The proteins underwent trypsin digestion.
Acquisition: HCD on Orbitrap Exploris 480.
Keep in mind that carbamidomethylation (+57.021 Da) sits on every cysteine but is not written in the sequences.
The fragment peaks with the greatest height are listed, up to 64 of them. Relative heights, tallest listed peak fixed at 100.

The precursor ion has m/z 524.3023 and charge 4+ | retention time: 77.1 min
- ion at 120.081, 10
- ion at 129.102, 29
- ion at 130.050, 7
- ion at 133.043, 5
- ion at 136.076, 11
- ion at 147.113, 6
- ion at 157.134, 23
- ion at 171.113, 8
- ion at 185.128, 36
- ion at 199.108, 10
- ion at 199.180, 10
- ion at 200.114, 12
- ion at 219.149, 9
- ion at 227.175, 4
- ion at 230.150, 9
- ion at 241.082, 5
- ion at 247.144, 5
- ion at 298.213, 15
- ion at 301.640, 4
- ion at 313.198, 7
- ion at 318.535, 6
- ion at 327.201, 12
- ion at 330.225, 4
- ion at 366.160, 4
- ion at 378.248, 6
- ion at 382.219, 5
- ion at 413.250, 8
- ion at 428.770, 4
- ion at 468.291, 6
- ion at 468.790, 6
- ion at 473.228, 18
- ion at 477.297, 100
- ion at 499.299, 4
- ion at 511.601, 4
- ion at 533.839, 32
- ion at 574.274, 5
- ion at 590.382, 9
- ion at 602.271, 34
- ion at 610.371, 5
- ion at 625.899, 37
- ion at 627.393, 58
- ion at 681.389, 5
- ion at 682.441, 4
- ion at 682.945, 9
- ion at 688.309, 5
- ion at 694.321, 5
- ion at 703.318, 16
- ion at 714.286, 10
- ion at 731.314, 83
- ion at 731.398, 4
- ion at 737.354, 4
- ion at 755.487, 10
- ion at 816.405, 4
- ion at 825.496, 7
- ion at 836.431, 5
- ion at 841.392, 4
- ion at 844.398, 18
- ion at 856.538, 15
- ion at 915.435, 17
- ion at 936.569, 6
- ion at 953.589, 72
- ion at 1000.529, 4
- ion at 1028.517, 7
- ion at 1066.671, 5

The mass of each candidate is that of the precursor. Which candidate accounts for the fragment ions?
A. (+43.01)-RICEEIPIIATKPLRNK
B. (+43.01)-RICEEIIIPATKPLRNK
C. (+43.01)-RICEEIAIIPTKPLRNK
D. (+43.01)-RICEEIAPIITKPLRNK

The peptide is (+43.01)-RICEEIAIIPTKPLRNK (C).

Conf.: fairly high
Identified fragments:
y1 147.113
y5 627.393
y6 755.487
y6++ 378.248
y7 856.538
y7++ 428.770
y8 953.589
y8++ 477.297
y8+++ 318.535
y9 1066.671
y9++ 533.839
y10++ 590.382
y11++ 625.899
y12++ 682.441
b1 200.114
b2 313.198
b3 473.228
b4 602.271
b4++ 301.640
b5 731.314
b5++ 366.160
b6 844.398
b7 915.435
b8 1028.517
y1-H2O 129.102
y5-NH3 610.371
y8-NH3 936.569
y8-H2O++ 468.291
b5-NH3 714.286
a4 574.274
a5 703.318
a6 816.405
a8 1000.529
int(IA-CO) 157.134
int(PT-CO) 171.113
int(IA) 185.128
int(PT) 199.108
int(II-CO) 199.180
int(II) 227.175
int(TK) 230.150
int(IAI) 298.213
int(PTK) 327.201
imm(C(cam)) 133.043
y8-H2O++ isotope 468.790